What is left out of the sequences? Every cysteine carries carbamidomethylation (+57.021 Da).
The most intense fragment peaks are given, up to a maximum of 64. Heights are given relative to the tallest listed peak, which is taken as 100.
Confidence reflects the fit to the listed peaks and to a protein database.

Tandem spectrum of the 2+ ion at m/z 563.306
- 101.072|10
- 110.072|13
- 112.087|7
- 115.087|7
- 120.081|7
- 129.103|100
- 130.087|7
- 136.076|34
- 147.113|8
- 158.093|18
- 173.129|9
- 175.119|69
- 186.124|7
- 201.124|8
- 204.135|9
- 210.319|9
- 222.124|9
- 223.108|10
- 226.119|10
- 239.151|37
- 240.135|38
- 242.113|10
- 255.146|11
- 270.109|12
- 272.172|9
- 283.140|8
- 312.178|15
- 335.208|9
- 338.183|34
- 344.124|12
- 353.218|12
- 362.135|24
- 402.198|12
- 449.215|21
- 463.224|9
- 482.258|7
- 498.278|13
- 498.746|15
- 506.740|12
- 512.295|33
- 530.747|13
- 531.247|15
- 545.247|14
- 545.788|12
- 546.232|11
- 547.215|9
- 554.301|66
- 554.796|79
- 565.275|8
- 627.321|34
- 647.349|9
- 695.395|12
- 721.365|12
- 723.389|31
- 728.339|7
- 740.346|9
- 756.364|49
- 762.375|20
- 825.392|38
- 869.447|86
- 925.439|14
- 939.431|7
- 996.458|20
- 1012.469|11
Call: QKLEDSIHR
Reliability: 0.99
Intensity explained: 49% | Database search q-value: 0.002
Fragment assignments:
175.119,y1
312.178,y2
512.295,y4
627.321,y5
756.364,y6
869.447,y7
158.093,y1-NH3
239.151,b2-H2O
240.135,b2-NH3
353.218,b3-NH3
482.258,b4-NH3
101.072,a1
554.301,prec-H2O^2
554.796,prec-NH3^2
173.129,SI-CO internal
201.124,SI internal
338.183,SIH internal
110.072,immonium H
112.087,immonium R-NH3

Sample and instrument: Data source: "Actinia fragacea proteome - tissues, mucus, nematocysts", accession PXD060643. Sample source (organism): Actinia fragacea. Enzyme: trypsin. Spectra from Q Exactive HF, fragmentation method HCD.